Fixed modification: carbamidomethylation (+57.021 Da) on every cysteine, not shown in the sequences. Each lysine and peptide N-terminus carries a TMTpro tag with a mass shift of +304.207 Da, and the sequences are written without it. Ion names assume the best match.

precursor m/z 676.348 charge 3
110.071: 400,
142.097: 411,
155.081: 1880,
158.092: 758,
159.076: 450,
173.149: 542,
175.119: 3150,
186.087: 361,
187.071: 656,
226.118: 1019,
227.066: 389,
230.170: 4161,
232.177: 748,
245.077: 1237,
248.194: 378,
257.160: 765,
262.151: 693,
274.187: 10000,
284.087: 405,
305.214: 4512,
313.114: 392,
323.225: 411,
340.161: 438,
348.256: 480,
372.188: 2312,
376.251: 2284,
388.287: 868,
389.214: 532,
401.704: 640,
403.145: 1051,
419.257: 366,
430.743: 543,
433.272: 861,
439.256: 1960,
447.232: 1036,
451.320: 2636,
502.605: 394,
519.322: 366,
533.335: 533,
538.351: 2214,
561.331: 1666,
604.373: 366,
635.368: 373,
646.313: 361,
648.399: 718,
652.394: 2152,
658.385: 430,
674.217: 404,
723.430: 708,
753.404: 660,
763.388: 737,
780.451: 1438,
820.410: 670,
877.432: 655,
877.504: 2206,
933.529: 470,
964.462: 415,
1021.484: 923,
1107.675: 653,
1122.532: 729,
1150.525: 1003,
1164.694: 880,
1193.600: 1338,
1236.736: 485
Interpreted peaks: 451.320 is y(1) +K, 538.351 is y(2) +S, 652.394 is y(3) +N, 723.430 is y(4) +A, 780.451 is y(5) +G, 877.504 is y(6) +P, 439.256 is y(6)++, 376.251 is b(1) +A, 433.272 is b(2) +G, 561.331 is b(3) +Q, 763.388 is b(5) +DS, 820.410 is b(6) +G, 877.432 is b(7) +G, 964.462 is b(8) +S, 1021.484 is b(9) +G, 1150.525 is b(10) +E, 635.368 is y(3)-NH3, 430.743 is y(6)-NH3++, 348.256 is a(1), 533.335 is a(3), 1122.532 is a(10), 226.118 is PGA internal, 340.161 is PGAN internal, 305.214 is intact tag
Top candidate: AGQDSGGSGEPGANSK, probability 99%
Elemental formula: C70[13C]14H137N21[15N]4O32
Share of listed intensity explained: 42%
Backbone bonds with an ion: 14 of 15
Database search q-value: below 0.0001
Source protein: Sphingomyelin phosphodiesterase 3 (Smpd3, Q9JJY3)
Protein positions: 305-320
Protein's organism: Mus musculus
Measured neutral mass: 2026.022 Da
Order not shown by the fragments: D4-S5

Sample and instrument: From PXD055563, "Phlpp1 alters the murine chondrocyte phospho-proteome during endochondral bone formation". Organism of origin: Mus musculus. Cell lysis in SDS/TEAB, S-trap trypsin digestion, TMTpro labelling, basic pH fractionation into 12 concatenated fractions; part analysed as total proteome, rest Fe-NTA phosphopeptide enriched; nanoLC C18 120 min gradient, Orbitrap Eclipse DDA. Experimental condition: material: chondrocytes; extract: total protein (unenriched); fraction: 06. Digestion enzyme: trypsin.